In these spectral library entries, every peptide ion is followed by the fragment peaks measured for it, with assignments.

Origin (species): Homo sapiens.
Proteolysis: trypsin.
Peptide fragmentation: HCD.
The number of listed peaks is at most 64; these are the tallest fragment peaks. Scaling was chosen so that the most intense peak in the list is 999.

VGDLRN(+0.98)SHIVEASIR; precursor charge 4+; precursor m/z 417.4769
110.0716 (138) immonium H
157.0970 (28) b_2
158.0919 (31) y_1-NH3
173.1284 (27) internal SI-CO
175.1190 (139) y_1
185.1647 (60) internal IV-CO
201.1234 (49) internal SI
213.1599 (30) internal IV
225.0982 (80) internal SH
229.1179 (31) internal DL
253.1652 (27)
271.1759 (36) y_2-NH3
276.6477 (25)
288.2031 (81) y_2
291.1613 (80)
305.1588 (113)
325.1562 (85)
338.1813 (34) internal SHI
347.7032 (44)
348.6743 (31)
358.2099 (33) y_3-NH3
361.7003 (69)
362.6713 (32)
368.1807 (73)
374.6916 (27)
375.2349 (86) y_3
377.1856 (501)
382.1777 (87)
385.2191 (105) internal DLR
391.1829 (425)
411.2347 (31)
426.7198 (139)
431.7113 (33) b_8-H2O²⁺
433.7274 (183)
440.7169 (110) b_8²⁺
442.2408 (34) internal GDLR
446.2721 (368) y_4
447.7251 (173)
460.2530 (47)
462.7675 (31) y_8²⁺
465.9282 (160) y_12³⁺
472.2525 (37) internal LRN(+0.98)S
483.2626 (54)
497.2598 (83) b_9²⁺
500.2438 (23) internal DLRN(+0.98)
506.2822 (64) y_9²⁺
517.2751 (24)
523.2777 (197) y_14³⁺
557.2750 (135)
561.7831 (45)
575.3150 (741) y_5
581.3156 (35)
609.3105 (227)
644.2987 (86)
656.3640 (27)
674.3832 (999) y_6
724.3369 (44)
725.3508 (22) b_7-H2O
743.3680 (38) b_7
753.3622 (60)
781.3577 (424)
787.4667 (227) y_7
880.4257 (47) b_8
894.4437 (23)
Estimated probability: 99%